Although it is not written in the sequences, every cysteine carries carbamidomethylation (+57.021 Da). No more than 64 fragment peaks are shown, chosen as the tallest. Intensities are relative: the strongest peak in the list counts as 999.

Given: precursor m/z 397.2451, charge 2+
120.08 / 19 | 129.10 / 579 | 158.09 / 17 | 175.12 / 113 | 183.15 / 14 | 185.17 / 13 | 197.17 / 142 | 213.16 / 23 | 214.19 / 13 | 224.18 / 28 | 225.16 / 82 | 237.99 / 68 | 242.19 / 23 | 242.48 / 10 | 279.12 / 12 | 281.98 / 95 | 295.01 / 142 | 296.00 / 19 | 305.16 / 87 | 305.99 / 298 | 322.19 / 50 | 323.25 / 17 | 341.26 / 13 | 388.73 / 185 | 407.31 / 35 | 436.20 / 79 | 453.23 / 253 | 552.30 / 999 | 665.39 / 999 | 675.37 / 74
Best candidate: KLVMFR - 99%
Modifications: none; Elemental formula: C37H64N10O7S; Calculated monoisotopic mass: 792.4680 Da; Protein: Zinc finger protein 420 (ZNF420, Q8TAQ5); Location: 4-9; Taxon: Homo sapiens; Precursor neutral mass: 792.476 Da
Ions assigned: 120.08 [immonium F], 158.09 [y1-NH3], 175.12 [y1], 185.17 [internal LV-CO], 213.16 [internal LV], 214.19 [a2], 224.18 [b2-H2O], 225.16 [b2-NH3], 242.19 [b2], 279.12 [internal MF], 305.16 [y2-NH3], 322.19 [y2], 323.25 [b3-H2O], 341.26 [b3], 388.73 [p-NH3(2+)], 436.20 [y3-NH3], 453.23 [y3], 552.30 [y4], 665.39 [y5]

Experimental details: The biological source of the sample is Homo sapiens. Proteolysis: trypsin. Fragmentation: HCD.